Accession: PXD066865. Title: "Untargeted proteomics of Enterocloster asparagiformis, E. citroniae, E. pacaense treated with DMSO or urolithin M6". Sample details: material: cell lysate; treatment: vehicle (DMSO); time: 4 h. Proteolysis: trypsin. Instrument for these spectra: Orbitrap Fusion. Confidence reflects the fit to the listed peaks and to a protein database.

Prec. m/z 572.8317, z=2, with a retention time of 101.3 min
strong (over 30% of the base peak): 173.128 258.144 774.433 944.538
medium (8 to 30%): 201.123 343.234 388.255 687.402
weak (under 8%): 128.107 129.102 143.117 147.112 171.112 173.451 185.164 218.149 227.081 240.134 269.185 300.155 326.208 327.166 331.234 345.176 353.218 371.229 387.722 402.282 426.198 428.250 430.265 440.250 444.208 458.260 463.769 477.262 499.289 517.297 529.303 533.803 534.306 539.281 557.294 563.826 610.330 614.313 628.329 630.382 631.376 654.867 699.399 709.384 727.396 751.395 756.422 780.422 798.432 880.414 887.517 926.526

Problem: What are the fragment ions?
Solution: 129.102 is y1-H2O+, 143.117 is int(IG-CO), 147.112 is y1+, 171.112 is int(IG), 173.128 is a2+, 201.123 is b2+, 218.149 is y2+, 240.134 is b3-H2O+, 258.144 is b3+, 300.155 is int(GIE), 331.234 is y3+, 343.234 is a4+, 353.218 is b4-H2O+, 371.229 is b4+, 387.722 is y8++, 388.255 is y4+, 430.265 is a5+, 440.250 is b5-H2O+, 458.260 is b5+, 463.769 is y10-H2O++, 499.289 is y5-H2O+, 517.297 is y5+, 563.826 is p-H2O++, 630.382 is y6+, 687.402 is y7+, 756.422 is y8-H2O+, 774.433 is y8+, 887.517 is y9+, 926.526 is y10-H2O+, 944.538 is y10+

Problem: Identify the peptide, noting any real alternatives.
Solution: SIGLSGIEGLAK 99%

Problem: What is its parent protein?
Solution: Phosphoglucomutase (ABID13_002388, A0A3E2VC02, Enterocloster citroniae), residues 462 to 473 (shared; other genes: 2).

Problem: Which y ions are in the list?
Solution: y1, y2, y3, y4, y5, y6, y7, y8, y9 and y10.

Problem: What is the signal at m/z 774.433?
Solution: Identity of m/z 774.433: y8+ - the last 8 residues (SGIEGLAK), charge 1+.

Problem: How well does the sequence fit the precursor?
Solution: The computed m/z is 572.8322; the error is therefore -1.0 ppm.